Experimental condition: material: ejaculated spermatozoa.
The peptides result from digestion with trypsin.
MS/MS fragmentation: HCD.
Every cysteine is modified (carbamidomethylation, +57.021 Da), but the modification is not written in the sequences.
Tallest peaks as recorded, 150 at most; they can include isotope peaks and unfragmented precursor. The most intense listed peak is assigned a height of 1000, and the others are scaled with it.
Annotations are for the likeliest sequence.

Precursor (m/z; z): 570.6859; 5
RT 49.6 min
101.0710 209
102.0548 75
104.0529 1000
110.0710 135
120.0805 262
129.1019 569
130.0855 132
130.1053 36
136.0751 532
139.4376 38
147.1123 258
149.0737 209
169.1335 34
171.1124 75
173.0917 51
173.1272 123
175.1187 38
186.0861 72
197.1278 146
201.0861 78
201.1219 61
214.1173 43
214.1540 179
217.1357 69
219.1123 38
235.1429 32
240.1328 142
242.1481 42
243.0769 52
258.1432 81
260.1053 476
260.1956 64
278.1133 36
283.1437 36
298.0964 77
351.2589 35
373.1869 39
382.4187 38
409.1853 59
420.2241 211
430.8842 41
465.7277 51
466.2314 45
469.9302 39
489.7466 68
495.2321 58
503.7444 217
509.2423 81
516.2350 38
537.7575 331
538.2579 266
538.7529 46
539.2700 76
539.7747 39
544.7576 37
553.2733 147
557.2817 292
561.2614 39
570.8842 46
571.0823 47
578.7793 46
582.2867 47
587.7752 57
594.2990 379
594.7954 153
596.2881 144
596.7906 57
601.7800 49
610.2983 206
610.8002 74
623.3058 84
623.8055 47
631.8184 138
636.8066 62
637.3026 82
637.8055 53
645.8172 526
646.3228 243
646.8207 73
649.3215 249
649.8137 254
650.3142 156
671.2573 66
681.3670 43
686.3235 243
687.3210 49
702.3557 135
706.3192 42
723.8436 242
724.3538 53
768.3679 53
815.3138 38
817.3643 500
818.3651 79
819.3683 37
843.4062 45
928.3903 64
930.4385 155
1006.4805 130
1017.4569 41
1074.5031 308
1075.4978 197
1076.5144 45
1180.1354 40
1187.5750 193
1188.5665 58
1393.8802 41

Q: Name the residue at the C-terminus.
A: The residue is lysine (K).

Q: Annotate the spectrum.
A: [(101.0710, "imm. Q"), (102.0548, "imm. E"), (104.0529, "imm. M"), (110.0710, "imm. H"), (129.1019, "y1-H2O"), (130.0855, "y1-NH3"), (130.1053, "y1-H2O M+1"), (136.0751, "imm. Y"), (147.1123, "y1"), (171.1124, "int(LG)"), (173.1272, "int(SI-CO)"), (186.0861, "int(NA)"), (201.1219, "int(SI)"), (214.1173, "int(VN)"), (214.1540, "int(QL-CO)"), (240.1328, "int(EK-H2O)"), (242.1481, "int(QL)"), (258.1432, "int(EK)"), (260.1053, "int(MQ)"), (260.1956, "y2"), (278.1133, "int(NY)"), (298.0964, "int(HC)"), (373.1869, "int(IMQ)"), (409.1853, "y6 2+"), (420.2241, "y3"), (430.8842, "b11 3+"), (465.7277, "y7 2+"), (466.2314, "y7 2+ M+1"), (495.2321, "b8-NH3 2+"), (503.7444, "b8 2+"), (509.2423, "y8 2+"), (537.7575, "y9 2+"), (538.2579, "y9 2+ M+1"), (539.2700, "y4-H2O"), (544.7576, "b9-NH3 2+"), (553.2733, "b9 2+"), (557.2817, "y4"), (582.2867, "y15 3+"), (594.2990, "y10 2+"), (594.7954, "y10 2+ M+1"), (601.7800, "b10-NH3 2+"), (610.2983, "b10 2+"), (610.8002, "b10 2+ M+1"), (636.8066, "b11-H2O 2+"), (637.3026, "b11-NH3 2+"), (637.8055, "b11-NH3 2+ M+1"), (645.8172, "b11 2+"), (646.3228, "b11 2+ M+1"), (646.8207, "b11 2+ M+2"), (649.3215, "y11-H2O 2+"), (649.8137, "y11-NH3 2+"), (650.3142, "y11-NH3 2+ M+1"), (686.3235, "y5"), (687.3210, "y5 M+1"), (702.3557, "b12 2+"), (723.8436, "y12 2+"), (817.3643, "y6"), (818.3651, "y6 M+1"), (819.3683, "y6 M+2"), (843.4062, "b7"), (930.4385, "y7"), (1006.4805, "b8"), (1074.5031, "y9"), (1075.4978, "y9 M+1"), (1187.5750, "y10")]

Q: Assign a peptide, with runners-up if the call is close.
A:
#1 KVEKDENYVNAIMQLGSIMEHCIK, probability 98%

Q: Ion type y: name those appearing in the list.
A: y1, y2, y3, y4, y5, y6, y7, y8, y9, y10, y12 and y15.

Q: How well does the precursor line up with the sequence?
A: Compared with the calculated m/z (570.6857), the error amounts to +0.3 ppm.

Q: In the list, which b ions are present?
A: b7, b8, b9, b10, b11 and b12.